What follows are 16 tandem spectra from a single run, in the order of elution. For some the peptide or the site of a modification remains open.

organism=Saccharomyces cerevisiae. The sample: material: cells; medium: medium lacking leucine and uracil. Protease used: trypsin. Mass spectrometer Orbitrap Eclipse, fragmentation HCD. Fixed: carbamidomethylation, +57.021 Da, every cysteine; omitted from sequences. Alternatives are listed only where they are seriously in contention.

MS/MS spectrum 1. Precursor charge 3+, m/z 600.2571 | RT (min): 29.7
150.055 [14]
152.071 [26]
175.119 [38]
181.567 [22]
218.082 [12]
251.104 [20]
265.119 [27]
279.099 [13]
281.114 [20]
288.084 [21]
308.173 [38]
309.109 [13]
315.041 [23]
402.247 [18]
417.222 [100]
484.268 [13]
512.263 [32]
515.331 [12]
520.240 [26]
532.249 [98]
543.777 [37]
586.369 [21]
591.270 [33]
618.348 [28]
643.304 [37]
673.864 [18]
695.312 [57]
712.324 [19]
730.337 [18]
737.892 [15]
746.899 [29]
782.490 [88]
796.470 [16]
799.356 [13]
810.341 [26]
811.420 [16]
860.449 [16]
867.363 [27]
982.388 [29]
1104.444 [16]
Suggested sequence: K(+42.01)HGFMSSN(+0.98)GDYDGANR
Estimated confidence: fairly high, 90%
Calculated monoisotopic mass: 1797.7377 Da; Precursor error: +6.6 ppm; Share of listed intensity explained: 54%; From protein: Coatomer subunit delta (RET2, P43621); Precursor neutral mass: 1797.749 Da
Fragment matches: 175.119 y1; 251.104 internal-DY-CO; 279.099 internal-DY; 288.084 internal-N(+0.98)GD; 308.173 b2; 417.222 y4; 484.268 a4; 512.263 b4; 532.249 y5; 643.304 b5; 695.312 y6; 712.324 b6-H2O; 730.337 b6; 799.356 b7-H2O; 810.341 y7; 867.363 y8; 982.388 y9; 1104.444 b10

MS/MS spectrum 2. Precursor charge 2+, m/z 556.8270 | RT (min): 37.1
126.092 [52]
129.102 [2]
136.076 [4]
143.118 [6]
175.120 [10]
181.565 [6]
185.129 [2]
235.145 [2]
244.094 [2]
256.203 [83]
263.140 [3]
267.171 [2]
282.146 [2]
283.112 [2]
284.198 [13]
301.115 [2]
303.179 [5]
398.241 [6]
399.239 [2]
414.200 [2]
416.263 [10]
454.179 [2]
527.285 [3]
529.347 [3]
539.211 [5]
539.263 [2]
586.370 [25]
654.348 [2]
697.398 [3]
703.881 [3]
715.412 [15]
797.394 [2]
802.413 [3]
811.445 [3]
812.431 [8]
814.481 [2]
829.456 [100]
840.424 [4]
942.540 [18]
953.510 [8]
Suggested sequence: K(+42.01)INEGILQR
Estimated confidence: high, 99%
Calculated monoisotopic mass: 1111.6350 Da; Precursor error: +4.0 ppm; Share of listed intensity explained: 87%; Precursor neutral mass: 1111.639 Da
Fragment matches: 126.092 imm(K(ac)-NH3); 143.118 a1; 175.120 y1; 244.094 internal-NE; 256.203 a2; 267.171 b2-NH3; 284.198 b2; 301.115 internal-NEG; 303.179 y2; 398.241 b3; 399.239 y3-NH3; 414.200 internal-INEG; 416.263 y3; 527.285 b4; 529.347 y4; 586.370 y5; 697.398 b6; 715.412 y6; 811.445 y7-H2O; 812.431 y7-NH3; 829.456 y7; 942.540 y8

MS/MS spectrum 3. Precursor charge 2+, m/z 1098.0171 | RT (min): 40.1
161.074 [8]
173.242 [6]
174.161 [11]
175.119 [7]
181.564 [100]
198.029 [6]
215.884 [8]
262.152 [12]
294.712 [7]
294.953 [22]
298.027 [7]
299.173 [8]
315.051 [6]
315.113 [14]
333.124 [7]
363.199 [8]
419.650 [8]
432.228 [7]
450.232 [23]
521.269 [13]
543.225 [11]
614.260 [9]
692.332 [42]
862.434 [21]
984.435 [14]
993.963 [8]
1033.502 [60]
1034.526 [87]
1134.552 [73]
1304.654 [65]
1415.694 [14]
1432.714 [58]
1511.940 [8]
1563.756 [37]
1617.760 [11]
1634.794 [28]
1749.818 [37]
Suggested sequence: GMGSIDAMQK(+42.01)TGNK(+42.01)GNASTSR
Estimated confidence: fairly high, 90%
Calculated monoisotopic mass: 2194.0107 Da; Precursor error: +4.1 ppm; Share of listed intensity explained: 65%; From protein: Inosine-5'-monophosphate dehydrogenase 4 (IMD4, P50094); Precursor neutral mass: 2194.020 Da
Fragment matches: 161.074 a2; 175.119 y1; 262.152 y2; 299.173 internal-QK(+42.01); 315.113 b4-H2O; 333.124 b4; 363.199 y3; 450.232 y4; 521.269 y5; 543.225 b6-H2O; 614.260 b7-H2O; 692.332 y7; 862.434 y8; 1033.502 y10; 1134.552 y11; 1304.654 y12; 1415.694 y13-NH3; 1432.714 y13; 1563.756 y14; 1617.760 y15-NH3; 1634.794 y15; 1749.818 y16

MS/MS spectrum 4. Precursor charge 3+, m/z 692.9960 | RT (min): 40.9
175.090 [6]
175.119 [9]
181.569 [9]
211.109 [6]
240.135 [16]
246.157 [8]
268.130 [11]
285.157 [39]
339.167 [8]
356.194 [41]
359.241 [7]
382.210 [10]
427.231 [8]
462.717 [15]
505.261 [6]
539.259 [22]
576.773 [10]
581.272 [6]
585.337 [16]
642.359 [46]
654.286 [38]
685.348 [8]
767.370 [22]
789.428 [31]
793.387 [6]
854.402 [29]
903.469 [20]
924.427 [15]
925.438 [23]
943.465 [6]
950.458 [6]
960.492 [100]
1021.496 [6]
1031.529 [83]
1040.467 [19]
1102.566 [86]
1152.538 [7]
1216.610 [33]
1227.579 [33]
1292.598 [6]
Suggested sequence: MAK(+42.01)EHK(+42.01)DIDASLDYNSR
Estimated confidence: fairly high, 85%
Calculated monoisotopic mass: 2075.9582 Da; Precursor error: +3.8 ppm; Share of listed intensity explained: 25%; From protein: 60S ribosomal export protein NMD3 (NMD3, P38861); Precursor neutral mass: 2075.966 Da
Fragment matches: 175.090 a2; 175.119 y1; 462.717 b7++; 539.259 y4; 576.773 b9++; 654.286 y5; 767.370 y6; 854.402 y7; 924.427 b7; 925.438 y8; 1040.467 y9; 1152.538 b9; 1292.598 b11-H2O

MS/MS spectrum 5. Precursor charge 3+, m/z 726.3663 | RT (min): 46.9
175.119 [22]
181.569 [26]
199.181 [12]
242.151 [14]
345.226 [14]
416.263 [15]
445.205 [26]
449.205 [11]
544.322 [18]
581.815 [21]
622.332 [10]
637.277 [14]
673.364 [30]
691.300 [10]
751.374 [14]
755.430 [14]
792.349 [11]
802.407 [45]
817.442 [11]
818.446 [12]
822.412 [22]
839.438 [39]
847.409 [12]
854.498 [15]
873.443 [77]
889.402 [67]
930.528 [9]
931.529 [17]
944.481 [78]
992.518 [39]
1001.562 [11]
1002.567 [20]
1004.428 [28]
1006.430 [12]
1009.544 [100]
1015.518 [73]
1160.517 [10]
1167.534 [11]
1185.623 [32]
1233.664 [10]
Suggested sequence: LTK(+42.01)K(+42.01)AEVYGVDPTNESGER
Estimated confidence: very low, 30%
Precursor neutral mass: 2176.077 Da
Fragment matches: 175.119 y1; 445.205 y8++; 691.300 y6; 755.430 b6; 792.349 y7; 854.498 b7; 889.402 y8; 1004.428 y9; 1160.517 y11

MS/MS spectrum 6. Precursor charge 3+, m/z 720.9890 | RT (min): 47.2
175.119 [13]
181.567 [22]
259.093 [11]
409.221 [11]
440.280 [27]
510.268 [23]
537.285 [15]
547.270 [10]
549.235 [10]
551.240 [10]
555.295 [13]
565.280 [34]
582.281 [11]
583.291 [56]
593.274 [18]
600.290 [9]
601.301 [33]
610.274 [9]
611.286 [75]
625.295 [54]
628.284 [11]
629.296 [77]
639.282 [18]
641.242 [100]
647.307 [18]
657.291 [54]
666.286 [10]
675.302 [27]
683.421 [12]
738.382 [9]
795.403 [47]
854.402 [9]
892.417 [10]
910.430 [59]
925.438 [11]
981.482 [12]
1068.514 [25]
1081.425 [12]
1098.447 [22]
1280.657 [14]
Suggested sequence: PYSGNFGENDK(+42.01)DGIDTAYR
Estimated confidence: high, 99%
Calculated monoisotopic mass: 2159.9396 Da; Precursor error: +2.6 ppm; Share of listed intensity explained: 24%; From protein: Alanine--tRNA ligase, mitochondrial (ALA1, P40825); Precursor neutral mass: 2159.945 Da
Fragment matches: 175.119 y1; 409.221 y3; 510.268 y4; 625.295 y5; 666.286 b6; 738.382 y6; 795.403 y7; 892.417 y8-H2O; 910.430 y8; 1081.425 b10

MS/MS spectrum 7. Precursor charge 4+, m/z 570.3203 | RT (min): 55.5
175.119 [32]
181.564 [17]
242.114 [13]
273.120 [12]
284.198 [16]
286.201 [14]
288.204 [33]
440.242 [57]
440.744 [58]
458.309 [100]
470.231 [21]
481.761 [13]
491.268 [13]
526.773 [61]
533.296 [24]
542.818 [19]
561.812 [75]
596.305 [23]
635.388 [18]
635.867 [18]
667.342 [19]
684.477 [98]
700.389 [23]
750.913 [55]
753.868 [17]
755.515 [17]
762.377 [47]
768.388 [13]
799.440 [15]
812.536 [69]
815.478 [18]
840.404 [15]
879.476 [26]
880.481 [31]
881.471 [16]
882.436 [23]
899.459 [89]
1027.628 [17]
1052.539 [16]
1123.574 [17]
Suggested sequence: IPQQEATNK(+42.01)AQSQGALLK(+42.01)IR
Estimated confidence: fairly high, 90%
Calculated monoisotopic mass: 2277.2441 Da; Precursor error: +3.5 ppm; Share of listed intensity explained: 50%; From protein: ATP-dependent 6-phosphofructokinase subunit alpha (PFK1, P16861); Precursor neutral mass: 2277.252 Da
Fragment matches: 175.119 y1; 273.120 internal-SQG; 284.198 internal-LK(+42.01); 286.201 y4++; 288.204 y2; 458.309 y3; 526.773 b9++; 596.305 b5; 667.342 b6; 684.477 y5; 753.868 b14-NH3++; 755.515 y6; 762.377 b14++; 768.388 b7; 812.536 y7; 882.436 b8; 1027.628 y9; 1052.539 b9; 1123.574 b10

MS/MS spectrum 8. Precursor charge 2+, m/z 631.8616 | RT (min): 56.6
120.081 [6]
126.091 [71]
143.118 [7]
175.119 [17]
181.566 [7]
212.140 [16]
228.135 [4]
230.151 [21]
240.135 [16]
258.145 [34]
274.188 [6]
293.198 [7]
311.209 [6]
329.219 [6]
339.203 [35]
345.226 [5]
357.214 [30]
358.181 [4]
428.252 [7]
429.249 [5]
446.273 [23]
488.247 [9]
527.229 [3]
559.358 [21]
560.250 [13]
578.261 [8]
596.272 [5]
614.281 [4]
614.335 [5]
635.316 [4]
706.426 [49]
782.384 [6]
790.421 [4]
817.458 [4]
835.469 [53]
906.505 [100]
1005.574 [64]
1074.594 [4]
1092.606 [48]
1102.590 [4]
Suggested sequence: K(+42.01)SVAEFITK(+42.01)R
Estimated confidence: fairly high, 90%
Calculated monoisotopic mass: 1261.7030 Da; Precursor error: +4.4 ppm; Share of listed intensity explained: 84%; From protein: Alanine aminotransferase, mitochondrial (ALT1, P52893); Precursor neutral mass: 1261.709 Da
Fragment matches: 120.081 imm(F); 126.091 imm(K(ac)-NH3); 143.118 a1; 175.119 y1; 230.151 a2; 240.135 b2-H2O; 258.145 b2; 329.219 a3; 339.203 b3-H2O; 345.226 y2; 357.214 b3; 428.252 b4; 429.249 y3-NH3; 446.273 y3; 559.358 y4; 706.426 y5; 835.469 y6; 906.505 y7; 1005.574 y8; 1074.594 y9-H2O; 1092.606 y9

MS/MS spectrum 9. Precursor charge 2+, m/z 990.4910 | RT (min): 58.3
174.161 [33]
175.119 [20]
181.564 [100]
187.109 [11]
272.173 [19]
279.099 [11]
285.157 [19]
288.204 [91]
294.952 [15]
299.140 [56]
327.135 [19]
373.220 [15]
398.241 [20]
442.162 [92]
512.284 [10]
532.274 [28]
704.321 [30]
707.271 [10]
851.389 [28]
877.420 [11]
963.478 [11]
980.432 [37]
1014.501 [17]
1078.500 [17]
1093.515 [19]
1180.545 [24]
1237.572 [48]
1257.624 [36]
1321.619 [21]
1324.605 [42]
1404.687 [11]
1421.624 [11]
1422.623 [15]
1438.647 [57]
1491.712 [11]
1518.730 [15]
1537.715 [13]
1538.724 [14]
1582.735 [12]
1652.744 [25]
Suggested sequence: LNK(+42.01)NFGSVDSM(+15.99)WK(+42.01)TPR
Estimated confidence: very low, 35%
Precursor neutral mass: 1978.967 Da
Fragment matches: 175.119 y1; 272.173 y2; 373.220 y3; 398.241 b3; 512.284 b4; 963.478 y7; 1014.501 y8-CH4SO; 1078.500 y8; 1257.624 y11-CH4SO; 1321.619 y11; 1404.687 y12-CH4SO; 1518.730 y13-CH4SO; 1582.735 y13

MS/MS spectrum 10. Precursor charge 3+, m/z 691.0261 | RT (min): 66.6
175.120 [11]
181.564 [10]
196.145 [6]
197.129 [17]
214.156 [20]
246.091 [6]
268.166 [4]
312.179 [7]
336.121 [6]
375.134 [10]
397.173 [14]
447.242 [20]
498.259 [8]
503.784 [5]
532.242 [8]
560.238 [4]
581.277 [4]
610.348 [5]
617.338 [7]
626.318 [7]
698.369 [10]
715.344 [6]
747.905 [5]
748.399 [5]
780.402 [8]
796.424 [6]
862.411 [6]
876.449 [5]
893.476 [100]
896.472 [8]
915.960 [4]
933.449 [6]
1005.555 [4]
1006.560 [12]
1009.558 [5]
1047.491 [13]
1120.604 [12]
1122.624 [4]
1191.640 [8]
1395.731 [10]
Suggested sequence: QIN(+0.98)GYVGFANLPK(+42.01)QWHR
Estimated confidence: fairly high, 90%
Calculated monoisotopic mass: 2070.0435 Da; Precursor error: +6.2 ppm; Share of listed intensity explained: 73%; From protein: Cell division control protein 3 (CDC3, P32457); Precursor neutral mass: 2070.056 Da
Fragment matches: 175.120 y1; 214.156 a2; 268.166 internal-PK(+42.01); 312.179 y2; 336.121 internal-N(+0.98)GY; 397.173 b4-NH3; 447.242 y6++; 498.259 y3; 503.784 y7++; 560.238 b5-NH3; 626.318 y4; 698.369 y11++; 715.344 b7-H2O; 747.905 y12++; 796.424 y5; 862.411 b8-H2O; 876.449 y6-NH3; 893.476 y6; 933.449 b9-H2O; 1006.560 y7; 1047.491 b10-H2O; 1120.604 y8; 1191.640 y9; 1395.731 y11

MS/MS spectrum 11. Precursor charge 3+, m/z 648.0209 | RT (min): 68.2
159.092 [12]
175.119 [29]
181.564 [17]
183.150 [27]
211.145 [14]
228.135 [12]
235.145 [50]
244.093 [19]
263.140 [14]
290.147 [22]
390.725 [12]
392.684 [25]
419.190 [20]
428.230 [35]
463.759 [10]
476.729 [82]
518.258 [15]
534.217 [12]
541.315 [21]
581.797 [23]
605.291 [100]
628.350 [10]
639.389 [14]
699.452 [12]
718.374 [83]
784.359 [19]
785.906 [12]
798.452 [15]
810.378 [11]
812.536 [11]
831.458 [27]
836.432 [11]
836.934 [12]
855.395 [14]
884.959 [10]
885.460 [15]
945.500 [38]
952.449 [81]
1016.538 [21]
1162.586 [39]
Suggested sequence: WAK(+42.01)LSK(+42.01)QANLLSVEDR
Estimated confidence: medium, 80%
Could also be: (+42.01)-WAKLSK(+42.01)QANLLSVEDR, very low, 5%
The peaks do not settle the modification site.
From protein: Alanine/arginine aminopeptidase (AAP1, P37898); Precursor neutral mass: 1941.041 Da
Fragment matches (first sequence): 159.092 imm(W); 175.119 y1; 228.135 internal-NL; 290.147 y2; 390.725 b6-H2O++; 419.190 y3; 428.230 b3; 463.759 b7++; 518.258 y4; 541.315 b4; 605.291 y5; 628.350 b5; 718.374 y6; 798.452 b6; 831.458 y7; 945.500 y8; 1016.538 y9

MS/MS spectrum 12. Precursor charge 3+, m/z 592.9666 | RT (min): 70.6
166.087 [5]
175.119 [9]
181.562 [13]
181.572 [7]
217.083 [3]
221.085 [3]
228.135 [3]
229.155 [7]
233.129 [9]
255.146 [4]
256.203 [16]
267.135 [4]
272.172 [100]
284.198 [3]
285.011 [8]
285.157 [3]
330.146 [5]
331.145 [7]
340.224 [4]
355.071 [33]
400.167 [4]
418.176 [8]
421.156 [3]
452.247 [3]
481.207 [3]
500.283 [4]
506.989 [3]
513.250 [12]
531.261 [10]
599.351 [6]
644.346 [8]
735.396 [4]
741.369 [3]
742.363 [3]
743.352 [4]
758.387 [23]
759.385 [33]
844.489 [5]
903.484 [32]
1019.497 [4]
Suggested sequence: CK(+42.01)SILNPYCVIDPR
Estimated confidence: fairly high, 95%
Calculated monoisotopic mass: 1775.8699 Da; Precursor error: +4.6 ppm; Share of listed intensity explained: 58%; From protein: Protein transport protein SEC23 (SEC23, P15303); Precursor neutral mass: 1775.878 Da
Fragment matches: 175.119 y1; 228.135 internal-LN; 255.146 y2-NH3; 272.172 y2; 331.145 b2; 400.167 b3-H2O; 418.176 b3; 421.156 internal-PYC; 500.283 y4; 513.250 b4-H2O; 531.261 b4; 599.351 y5; 644.346 b5; 741.369 b6-NH3; 742.363 y6-NH3; 758.387 b6; 759.385 y6; 1019.497 y8

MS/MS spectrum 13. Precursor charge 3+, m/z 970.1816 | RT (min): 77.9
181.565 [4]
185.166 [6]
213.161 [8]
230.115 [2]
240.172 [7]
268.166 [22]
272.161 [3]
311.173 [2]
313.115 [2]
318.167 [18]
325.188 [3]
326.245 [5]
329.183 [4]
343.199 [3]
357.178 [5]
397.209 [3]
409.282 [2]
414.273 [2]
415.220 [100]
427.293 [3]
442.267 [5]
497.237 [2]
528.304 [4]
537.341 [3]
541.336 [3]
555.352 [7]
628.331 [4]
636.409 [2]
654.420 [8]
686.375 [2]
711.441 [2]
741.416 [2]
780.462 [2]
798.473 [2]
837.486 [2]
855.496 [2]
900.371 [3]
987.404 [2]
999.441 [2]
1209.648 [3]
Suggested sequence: VILTQVGSGPQETNESLIDAK(+42.01)TGLPK(+42.01)E
Estimated confidence: fairly high, 90%
Calculated monoisotopic mass: 2907.5077 Da; Precursor error: +5.2 ppm; Share of listed intensity explained: 90%; From protein: Diphosphomevalonate decarboxylase (MVD1, P32377); Precursor neutral mass: 2907.523 Da
Fragment matches: 185.166 a2; 213.161 b2; 230.115 internal-TQ; 240.172 internal-PK(+42.01)-CO; 268.166 internal-PK(+42.01); 272.161 internal-K(+42.01)T; 311.173 internal-TQV-H2O; 318.167 y2; 325.188 internal-LTQ-H2O; 326.245 b3; 329.183 internal-TQV; 343.199 internal-LTQ; 357.178 internal-DAK(+42.01); 397.209 y3-H2O; 409.282 b4-H2O; 415.220 y3; 427.293 b4; 442.267 internal-LTQV; 528.304 y4; 537.341 b5-H2O; 555.352 b5; 636.409 b6-H2O; 654.420 b6; 686.375 y6; 711.441 b7; 780.462 b8-H2O; 798.473 b8; 837.486 b9-H2O; 855.496 b9; 1209.648 b12

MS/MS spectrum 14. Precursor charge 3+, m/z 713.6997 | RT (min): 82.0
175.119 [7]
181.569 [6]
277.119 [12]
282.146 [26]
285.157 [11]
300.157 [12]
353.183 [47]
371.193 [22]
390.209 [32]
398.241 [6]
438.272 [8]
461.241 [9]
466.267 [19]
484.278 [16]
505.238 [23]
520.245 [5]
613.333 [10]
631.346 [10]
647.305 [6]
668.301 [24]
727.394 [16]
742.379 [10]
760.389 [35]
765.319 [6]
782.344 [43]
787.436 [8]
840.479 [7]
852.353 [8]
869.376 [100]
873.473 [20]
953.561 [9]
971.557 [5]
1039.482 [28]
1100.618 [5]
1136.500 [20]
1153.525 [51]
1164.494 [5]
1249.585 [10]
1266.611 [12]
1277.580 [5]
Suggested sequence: EK(+42.01)AIFEILNK(+42.01)SNYDTNR
Estimated confidence: fairly high, 90%
Calculated monoisotopic mass: 2138.0644 Da; Precursor error: +6.0 ppm; Share of listed intensity explained: 91%; From protein: V-type proton ATPase subunit a, vacuolar isoform (VPH1, P32563); Precursor neutral mass: 2138.077 Da
Fragment matches: 175.119 y1; 277.119 internal-FE; 282.146 b2-H2O; 285.157 internal-NK(+42.01); 300.157 b2; 353.183 b3-H2O; 371.193 b3; 390.209 y3; 398.241 internal-LNK(+42.01); 461.241 internal-AIFE; 466.267 b4-H2O; 484.278 b4; 505.238 y4; 520.245 y8++; 613.333 b5-H2O; 631.346 b5; 668.301 y5; 727.394 b12-H2O++; 742.379 b6-H2O; 760.389 b6; 765.319 y6-NH3; 782.344 y6; 852.353 y7-NH3; 869.376 y7; 873.473 b7; 1039.482 y8; 1136.500 y9-NH3; 1153.525 y9; 1249.585 y10-NH3; 1266.611 y10

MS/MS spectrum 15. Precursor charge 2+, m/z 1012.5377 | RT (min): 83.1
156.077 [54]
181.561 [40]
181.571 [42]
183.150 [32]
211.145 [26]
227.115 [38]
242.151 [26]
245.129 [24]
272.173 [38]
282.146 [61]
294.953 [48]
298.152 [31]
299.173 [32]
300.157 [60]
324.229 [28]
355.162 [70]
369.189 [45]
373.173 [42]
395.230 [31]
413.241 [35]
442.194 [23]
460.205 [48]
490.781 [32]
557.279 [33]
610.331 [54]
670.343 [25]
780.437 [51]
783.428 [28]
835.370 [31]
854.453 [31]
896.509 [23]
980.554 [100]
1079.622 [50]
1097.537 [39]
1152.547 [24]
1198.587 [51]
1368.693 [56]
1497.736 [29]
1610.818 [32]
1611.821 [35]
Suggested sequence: EK(+42.01)ILEGLTGADFVGFQTR isolated at M+1
Estimated confidence: fairly high, 85%
Calculated monoisotopic mass: 2022.0422 Da; Share of listed intensity explained: 29%; From protein: Trehalose synthase complex regulatory subunit TSL1 (TSL1, P38427); Precursor neutral mass: 2023.061 Da (M+1 peak)
Fragment matches: 282.146 b2-H2O; 300.157 b2; 395.230 b3-H2O; 413.241 b3; 854.453 y7; 1097.537 y10; 1198.587 y11; 1368.693 y13; 1497.736 y14; 1610.818 y15; 1611.821 y15 isotope

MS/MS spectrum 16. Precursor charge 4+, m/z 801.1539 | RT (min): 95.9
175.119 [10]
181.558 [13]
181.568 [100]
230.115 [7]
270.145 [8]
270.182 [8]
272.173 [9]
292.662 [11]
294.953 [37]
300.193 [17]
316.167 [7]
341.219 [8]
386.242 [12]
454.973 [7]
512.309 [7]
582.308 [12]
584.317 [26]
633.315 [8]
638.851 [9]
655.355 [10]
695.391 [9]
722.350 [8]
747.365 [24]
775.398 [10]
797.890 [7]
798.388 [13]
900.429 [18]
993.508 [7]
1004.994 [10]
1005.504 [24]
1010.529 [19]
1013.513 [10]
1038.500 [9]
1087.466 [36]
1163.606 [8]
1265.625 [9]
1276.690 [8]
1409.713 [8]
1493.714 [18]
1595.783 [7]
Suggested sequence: K(+42.01)VISGDEEIFTEK(+42.01)LINTISDDDAPQSPR
Estimated confidence: low, 40%
Precursor neutral mass: 3200.586 Da
Fragment matches: 175.119 y1; 270.182 b2; 272.173 y2; 292.662 y5++; 300.193 internal-VIS; 341.219 internal-LIN; 584.317 y5; 655.355 y6; 900.429 b8; 1013.513 b9; 1087.466 y10